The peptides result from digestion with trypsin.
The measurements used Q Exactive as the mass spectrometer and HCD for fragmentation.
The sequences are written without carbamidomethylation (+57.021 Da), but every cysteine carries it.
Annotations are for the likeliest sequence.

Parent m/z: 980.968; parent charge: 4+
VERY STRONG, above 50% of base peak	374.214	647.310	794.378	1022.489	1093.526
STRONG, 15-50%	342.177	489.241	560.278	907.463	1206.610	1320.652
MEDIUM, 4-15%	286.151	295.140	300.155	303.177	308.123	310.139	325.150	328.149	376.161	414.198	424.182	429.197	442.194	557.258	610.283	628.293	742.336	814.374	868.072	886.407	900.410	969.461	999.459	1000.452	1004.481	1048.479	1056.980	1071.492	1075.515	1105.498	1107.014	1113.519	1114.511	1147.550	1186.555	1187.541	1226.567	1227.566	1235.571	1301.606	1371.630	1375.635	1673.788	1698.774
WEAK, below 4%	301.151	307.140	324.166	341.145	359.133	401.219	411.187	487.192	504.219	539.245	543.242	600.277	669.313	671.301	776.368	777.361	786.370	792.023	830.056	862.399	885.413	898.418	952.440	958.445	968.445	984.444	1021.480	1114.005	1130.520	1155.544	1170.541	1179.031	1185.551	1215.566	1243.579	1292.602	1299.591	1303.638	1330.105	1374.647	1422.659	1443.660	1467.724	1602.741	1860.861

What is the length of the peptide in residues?
Peptide length = 35 residues.

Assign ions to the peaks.
ion	m/z
y7	794.378
y6	647.310
y10	1093.526
y9	1022.489
y3	374.214
y8	907.463
y5	560.278
b3	342.177
y4	489.241
y11	1206.610
y12	1320.652
internal PTETQA	628.293
b3-17	325.150
b22^2	1227.566
y10-18	1075.515
y2	303.177
internal PTE-18	310.139
internal PTE	328.149
internal ADL	300.155
b9	969.461
internal NPTE	442.194
internal PTETQ	557.258
y2-17	286.151
internal PTET	429.197
internal NFN	376.161
y9-18	1004.481
internal NLAD	414.198
y7-18	776.368
y25-18^2	1374.647
internal TQA	301.151
b10	1155.544
b8	898.418
b3-18	324.166
b6	669.313
b9-17	952.440
b21^2	1170.541
y12-17	1303.638
internal QNFN	504.219
y13	1467.724

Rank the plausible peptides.
1. NINPTETQAWADLTAHFETAQNFNLADLFSADAQR (99%)